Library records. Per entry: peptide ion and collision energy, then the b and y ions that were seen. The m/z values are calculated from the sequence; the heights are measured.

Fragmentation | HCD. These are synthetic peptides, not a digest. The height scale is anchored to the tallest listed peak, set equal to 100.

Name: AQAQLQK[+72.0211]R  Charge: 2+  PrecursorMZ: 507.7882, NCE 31
productMz: 175.119; intensity: 26.6; id: y1
productMz: 200.103; intensity: 100.0; id: b2
productMz: 271.140; intensity: 18.7; id: b3
productMz: 375.235; intensity: 15.5; id: y2
productMz: 399.199; intensity: 5.2; id: b4
productMz: 408.240; intensity: 3.5; id: y6^2
productMz: 503.294; intensity: 37.2; id: y3
productMz: 512.283; intensity: 6.3; id: b5
productMz: 616.378; intensity: 39.7; id: y4
productMz: 640.341; intensity: 1.6; id: b6
productMz: 744.436; intensity: 35.6; id: y5
productMz: 815.473; intensity: 96.0; id: y6

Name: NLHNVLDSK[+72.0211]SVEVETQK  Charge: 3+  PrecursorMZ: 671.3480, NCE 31
productMz: 147.113; intensity: 54.5; id: y1
productMz: 228.134; intensity: 6.4; id: b2
productMz: 275.171; intensity: 25.5; id: y2
productMz: 302.669; intensity: 3.5; id: y5^2
productMz: 365.193; intensity: 18.8; id: b3
productMz: 376.219; intensity: 23.8; id: y3
productMz: 447.227; intensity: 3.4; id: b8^2
productMz: 479.236; intensity: 41.0; id: b4
productMz: 505.262; intensity: 30.8; id: y4
productMz: 547.285; intensity: 4.4; id: b9^2
productMz: 578.305; intensity: 61.9; id: b5
productMz: 604.330; intensity: 44.5; id: y5
productMz: 640.336; intensity: 50.2; id: b11^2
productMz: 661.328; intensity: 7.6; id: y11^2
productMz: 691.389; intensity: 21.3; id: b6
productMz: 733.373; intensity: 80.2; id: y6
productMz: 806.416; intensity: 29.3; id: b7
productMz: 824.425; intensity: 4.5; id: y14^2
productMz: 832.441; intensity: 40.6; id: y7
productMz: 892.955; intensity: 9.3; id: y15^2
productMz: 893.448; intensity: 20.3; id: b8
productMz: 919.473; intensity: 100.0; id: y8
productMz: 949.497; intensity: 1.7; id: y16^2
productMz: 1093.564; intensity: 17.5; id: b9
productMz: 1321.648; intensity: 1.0; id: y11

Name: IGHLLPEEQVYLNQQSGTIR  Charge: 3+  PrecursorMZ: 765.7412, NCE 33
productMz: 171.113; intensity: 20.1; id: b2
productMz: 175.119; intensity: 84.7; id: y1
productMz: 288.203; intensity: 7.3; id: y2
productMz: 308.172; intensity: 29.3; id: b3
productMz: 421.256; intensity: 40.5; id: b4
productMz: 445.243; intensity: 17.9; id: b8^2
productMz: 446.272; intensity: 16.9; id: y4
productMz: 509.272; intensity: 19.6; id: b9^2
productMz: 533.304; intensity: 35.6; id: y5
productMz: 534.340; intensity: 67.4; id: b5
productMz: 558.806; intensity: 14.3; id: b10^2
productMz: 661.363; intensity: 36.2; id: y6
productMz: 760.435; intensity: 15.4; id: b7
productMz: 789.421; intensity: 35.0; id: y7
productMz: 889.478; intensity: 18.5; id: b8
productMz: 903.464; intensity: 88.3; id: y8
productMz: 1016.548; intensity: 57.1; id: y9
productMz: 1017.536; intensity: 100.0; id: b9
productMz: 1116.605; intensity: 30.1; id: b10
productMz: 1179.612; intensity: 44.9; id: y10
productMz: 1278.680; intensity: 10.5; id: y11
productMz: 1279.668; intensity: 21.0; id: b11

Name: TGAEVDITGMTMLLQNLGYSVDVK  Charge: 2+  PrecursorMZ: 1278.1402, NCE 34
productMz: 147.113; intensity: 16.6; id: y1
productMz: 159.076; intensity: 21.9; id: b2
productMz: 230.114; intensity: 32.4; id: b3
productMz: 246.181; intensity: 29.1; id: y2
productMz: 359.156; intensity: 100.0; id: b4
productMz: 361.208; intensity: 12.6; id: y3
productMz: 458.225; intensity: 14.5; id: b5
productMz: 547.309; intensity: 20.5; id: y5
productMz: 573.251; intensity: 22.0; id: b6
productMz: 686.336; intensity: 14.6; id: b7
productMz: 710.372; intensity: 9.6; id: y6
productMz: 767.393; intensity: 29.6; id: y7
productMz: 880.477; intensity: 14.6; id: y8
productMz: 994.520; intensity: 14.1; id: y9
productMz: 1235.663; intensity: 18.9; id: y11
productMz: 1348.747; intensity: 10.8; id: y12

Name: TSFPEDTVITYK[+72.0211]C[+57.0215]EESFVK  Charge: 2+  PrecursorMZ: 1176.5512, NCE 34
productMz: 147.113; intensity: 70.1; id: y1
productMz: 189.087; intensity: 39.2; id: b2
productMz: 246.181; intensity: 52.1; id: y2
productMz: 480.282; intensity: 100.0; id: y4
productMz: 609.324; intensity: 53.0; id: y5
productMz: 738.367; intensity: 68.7; id: y6